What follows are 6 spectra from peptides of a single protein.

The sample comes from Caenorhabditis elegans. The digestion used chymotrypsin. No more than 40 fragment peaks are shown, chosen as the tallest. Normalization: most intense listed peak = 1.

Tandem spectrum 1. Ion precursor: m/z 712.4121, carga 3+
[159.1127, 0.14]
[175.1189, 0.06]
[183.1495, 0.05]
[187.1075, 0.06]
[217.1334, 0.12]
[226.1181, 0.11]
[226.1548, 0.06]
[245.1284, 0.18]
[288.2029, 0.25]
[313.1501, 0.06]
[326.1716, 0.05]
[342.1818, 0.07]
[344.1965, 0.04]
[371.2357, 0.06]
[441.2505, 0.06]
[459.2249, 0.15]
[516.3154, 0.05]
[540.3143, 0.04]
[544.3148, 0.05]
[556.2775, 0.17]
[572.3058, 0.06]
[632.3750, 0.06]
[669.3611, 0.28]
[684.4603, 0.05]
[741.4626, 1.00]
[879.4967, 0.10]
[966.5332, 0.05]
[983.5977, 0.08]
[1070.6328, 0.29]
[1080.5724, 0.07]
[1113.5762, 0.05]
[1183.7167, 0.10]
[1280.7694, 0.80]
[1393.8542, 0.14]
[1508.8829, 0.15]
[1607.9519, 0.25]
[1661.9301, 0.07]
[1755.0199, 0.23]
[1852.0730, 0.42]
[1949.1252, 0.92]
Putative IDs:
1) SVPPFVDLPISNKPKVEIR, probability 0.99
Annotated peaks: 159.1127 = a2 | 175.1189 = y1 | 187.1075 = b2 | 217.1334 = int. PF-CO | 226.1548 = int. KP | 245.1284 = int. PF | 288.2029 = y2 | 326.1716 = int. DLP | 342.1818 = int. PPF | 344.1965 = int. PFV | 371.2357 = y6 2+ | 441.2505 = int. VPPF | 459.2249 = int. PFVD | 516.3154 = y4 | 540.3143 = int. PISNK | 556.2775 = int. PPFVD | 572.3058 = int. PFVDL | 632.3750 = y11-NH3 2+ | 669.3611 = int. PPFVDL | 741.4626 = y6 | 983.5977 = y8 | 1070.6328 = y9 | 1183.7167 = y10 | 1280.7694 = y11 | 1393.8542 = y12 | 1508.8829 = y13 | 1607.9519 = y14 | 1755.0199 = y15 | 1852.0730 = y16 | 1949.1252 = y17

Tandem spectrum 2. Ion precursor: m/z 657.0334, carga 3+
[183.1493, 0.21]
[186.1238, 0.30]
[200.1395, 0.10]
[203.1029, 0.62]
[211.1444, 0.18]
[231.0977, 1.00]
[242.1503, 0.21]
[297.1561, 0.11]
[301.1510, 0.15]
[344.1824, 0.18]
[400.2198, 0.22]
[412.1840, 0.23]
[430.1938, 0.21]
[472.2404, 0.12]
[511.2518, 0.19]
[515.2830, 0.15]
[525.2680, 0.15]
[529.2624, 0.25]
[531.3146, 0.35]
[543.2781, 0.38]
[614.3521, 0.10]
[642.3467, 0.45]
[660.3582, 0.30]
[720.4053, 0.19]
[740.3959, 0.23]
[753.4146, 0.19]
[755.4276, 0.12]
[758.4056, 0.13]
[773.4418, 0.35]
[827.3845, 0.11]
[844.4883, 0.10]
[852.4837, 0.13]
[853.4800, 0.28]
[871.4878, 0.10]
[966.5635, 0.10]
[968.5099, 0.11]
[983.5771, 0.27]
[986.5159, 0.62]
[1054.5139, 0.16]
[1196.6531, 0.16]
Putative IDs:
1) TEIQAKSIDPLLEGKDVL, probability 0.99
Annotated peaks: 183.1493 = int. PL-CO | 186.1238 = int. GK | 200.1395 = int. AK | 203.1029 = a2 | 211.1444 = int. PL | 231.0977 = b2 | 242.1503 = int. IQ | 301.1510 = int. GKD | 344.1824 = b3 | 400.2198 = int. GKDV | 430.1938 = int. EGKD | 472.2404 = b4 | 515.2830 = a5 | 525.2680 = b5-H2O | 531.3146 = y5 | 543.2781 = b5 | 642.3467 = y6-H2O | 660.3582 = y6 | 740.3959 = b7-H2O | 755.4276 = y7-H2O | 758.4056 = b7 | 773.4418 = y7 | 853.4800 = b8-H2O | 871.4878 = b8 | 968.5099 = b9-H2O | 983.5771 = y9 | 986.5159 = b9 | 1196.6531 = b11

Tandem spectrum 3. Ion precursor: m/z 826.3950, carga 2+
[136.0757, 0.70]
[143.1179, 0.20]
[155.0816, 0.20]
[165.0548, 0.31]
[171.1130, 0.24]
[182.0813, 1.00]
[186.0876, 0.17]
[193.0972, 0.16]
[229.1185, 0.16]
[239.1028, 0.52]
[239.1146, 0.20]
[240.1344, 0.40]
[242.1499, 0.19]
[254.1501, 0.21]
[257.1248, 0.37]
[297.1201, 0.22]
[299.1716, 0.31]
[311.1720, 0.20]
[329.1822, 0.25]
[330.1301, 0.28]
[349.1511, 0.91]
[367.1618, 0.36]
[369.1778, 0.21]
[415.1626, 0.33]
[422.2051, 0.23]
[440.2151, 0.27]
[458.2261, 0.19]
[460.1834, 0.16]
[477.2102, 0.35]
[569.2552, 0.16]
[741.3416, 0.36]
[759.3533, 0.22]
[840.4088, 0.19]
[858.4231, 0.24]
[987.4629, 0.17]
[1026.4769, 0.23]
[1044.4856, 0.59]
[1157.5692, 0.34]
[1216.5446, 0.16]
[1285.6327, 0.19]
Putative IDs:
1) EKAEEATVEGLQQGY, probability 0.99
Annotated peaks: 136.0757 = imm Y | 143.1179 = int. GL-CO | 171.1130 = int. GL | 182.0813 = y1 | 186.0876 = int. QG | 229.1185 = int. VE | 239.1028 = y2 | 240.1344 = b2-H2O | 242.1499 = int. LQ | 257.1248 = int. QQ | 299.1716 = int. GLQ | 311.1720 = b3-H2O | 329.1822 = b3 | 330.1301 = int. AEE | 349.1511 = y3-H2O | 367.1618 = y3 | 440.2151 = b4-H2O | 458.2261 = b4 | 477.2102 = y4-H2O | 569.2552 = b5-H2O | 741.3416 = b7-H2O | 759.3533 = b7 | 840.4088 = b8-H2O | 858.4231 = b8 | 987.4629 = b9 | 1026.4769 = b10-H2O | 1044.4856 = b10 | 1157.5692 = b11 | 1285.6327 = b12

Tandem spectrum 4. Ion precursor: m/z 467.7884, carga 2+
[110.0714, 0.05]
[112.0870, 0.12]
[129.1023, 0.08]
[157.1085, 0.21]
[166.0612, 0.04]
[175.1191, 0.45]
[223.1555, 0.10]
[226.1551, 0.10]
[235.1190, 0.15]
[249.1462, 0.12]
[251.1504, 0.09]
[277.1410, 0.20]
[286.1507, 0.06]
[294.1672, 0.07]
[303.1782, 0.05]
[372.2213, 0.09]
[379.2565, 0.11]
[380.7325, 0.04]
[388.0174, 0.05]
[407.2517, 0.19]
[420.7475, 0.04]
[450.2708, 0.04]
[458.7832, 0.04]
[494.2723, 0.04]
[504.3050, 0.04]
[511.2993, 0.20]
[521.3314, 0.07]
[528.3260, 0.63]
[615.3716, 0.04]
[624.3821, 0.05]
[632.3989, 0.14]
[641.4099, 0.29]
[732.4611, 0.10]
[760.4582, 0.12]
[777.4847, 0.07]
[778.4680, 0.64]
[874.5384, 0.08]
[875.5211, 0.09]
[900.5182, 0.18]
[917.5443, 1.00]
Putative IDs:
1) RHLPKQR, probability 0.99
Annotated peaks: 110.0714 = imm H | 112.0870 = imm R-NH3 | 157.1085 = y1-H2O | 175.1191 = y1 | 223.1555 = int. HL-CO | 226.1551 = int. PK | 251.1504 = int. HL | 277.1410 = b2-NH3 | 286.1507 = y2-NH3 | 294.1672 = b2 | 303.1782 = y2 | 372.2213 = b6-NH3 2+ | 379.2565 = a3 | 380.7325 = b6 2+ | 407.2517 = b3 | 458.7832 = p-H2O 2+ | 504.3050 = b4 | 511.2993 = y4-NH3 | 528.3260 = y4 | 615.3716 = b5-NH3 | 624.3821 = y5-NH3 | 632.3989 = b5 | 641.4099 = y5 | 732.4611 = a6 | 760.4582 = b6 | 778.4680 = y6

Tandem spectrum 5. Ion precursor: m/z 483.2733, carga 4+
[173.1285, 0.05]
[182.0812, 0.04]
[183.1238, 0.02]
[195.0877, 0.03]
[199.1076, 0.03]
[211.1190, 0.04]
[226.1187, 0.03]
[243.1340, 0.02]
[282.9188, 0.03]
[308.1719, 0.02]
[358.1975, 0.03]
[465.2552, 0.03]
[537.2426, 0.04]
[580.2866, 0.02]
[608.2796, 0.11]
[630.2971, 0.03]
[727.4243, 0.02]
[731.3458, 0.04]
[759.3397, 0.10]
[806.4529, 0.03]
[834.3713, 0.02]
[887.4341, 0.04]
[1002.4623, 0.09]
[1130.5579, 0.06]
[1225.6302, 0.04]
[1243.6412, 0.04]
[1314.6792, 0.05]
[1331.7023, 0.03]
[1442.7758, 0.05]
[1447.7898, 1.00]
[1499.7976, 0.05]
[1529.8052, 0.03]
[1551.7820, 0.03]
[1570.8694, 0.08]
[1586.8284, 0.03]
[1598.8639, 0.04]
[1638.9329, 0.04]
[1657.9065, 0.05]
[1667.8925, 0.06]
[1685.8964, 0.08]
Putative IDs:
1) GGSNRSAEKDKLAKGVSIL, probability 0.99
Annotated peaks: 630.2971 = b7 | 731.3458 = a8 | 759.3397 = b8 | 887.4341 = b9 | 1002.4623 = b10 | 1130.5579 = b11 | 1225.6302 = b12-H2O | 1243.6412 = b12 | 1314.6792 = b13 | 1442.7758 = b14 | 1499.7976 = b15 | 1570.8694 = a16 | 1598.8639 = b16 | 1657.9065 = a17 | 1667.8925 = b17-H2O | 1685.8964 = b17

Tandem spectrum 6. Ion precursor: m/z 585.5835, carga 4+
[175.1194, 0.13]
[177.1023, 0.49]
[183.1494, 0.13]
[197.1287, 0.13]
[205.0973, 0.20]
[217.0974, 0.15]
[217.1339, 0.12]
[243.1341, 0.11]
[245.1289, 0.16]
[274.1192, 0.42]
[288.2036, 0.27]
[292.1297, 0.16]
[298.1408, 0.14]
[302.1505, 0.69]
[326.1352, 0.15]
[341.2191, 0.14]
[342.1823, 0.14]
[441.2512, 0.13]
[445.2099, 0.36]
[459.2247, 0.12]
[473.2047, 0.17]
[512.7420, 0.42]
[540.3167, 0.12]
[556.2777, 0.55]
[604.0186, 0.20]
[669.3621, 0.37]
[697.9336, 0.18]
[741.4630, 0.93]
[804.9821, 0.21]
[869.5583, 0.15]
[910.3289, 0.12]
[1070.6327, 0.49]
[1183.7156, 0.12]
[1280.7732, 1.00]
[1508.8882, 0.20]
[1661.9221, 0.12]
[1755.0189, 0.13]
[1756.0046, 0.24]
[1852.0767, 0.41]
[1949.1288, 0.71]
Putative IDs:
1) GFSVPPFVDLPISNKPKVEIR, probability 0.99
Annotated peaks: 175.1194 = y1 | 177.1023 = a2 | 197.1287 = int. VP | 205.0973 = b2 | 217.1339 = int. PF-CO | 243.1341 = int. EI | 245.1289 = int. PF | 274.1192 = b3-H2O | 288.2036 = y2 | 292.1297 = b3 | 342.1823 = int. PPF | 441.2512 = int. VPPF | 459.2247 = int. PFVD | 540.3167 = int. PISNK | 556.2777 = int. PPFVD | 669.3621 = int. PPFVDL | 741.4630 = y6 | 869.5583 = y7 | 1070.6327 = y9 | 1183.7156 = y10 | 1280.7732 = y11 | 1508.8882 = y13 | 1755.0189 = y15 | 1852.0767 = y16 | 1949.1288 = y17

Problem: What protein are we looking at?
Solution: ATP-dependent RNA helicase (B0511.6, O61815).

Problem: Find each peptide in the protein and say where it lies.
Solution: TEIQAKSIDPLLEGKDVL (92-109), GGSNRSAEKDKLAKGVSIL (176-194), RHLPKQR (241-247), EKAEEATVEGLQQGY (279-293), GFSVPPFVDLPISNKPKVEIR (503-523), SVPPFVDLPISNKPKVEIR (505-523).

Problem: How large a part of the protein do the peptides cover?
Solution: That is 80 of 544 residues, so 15%.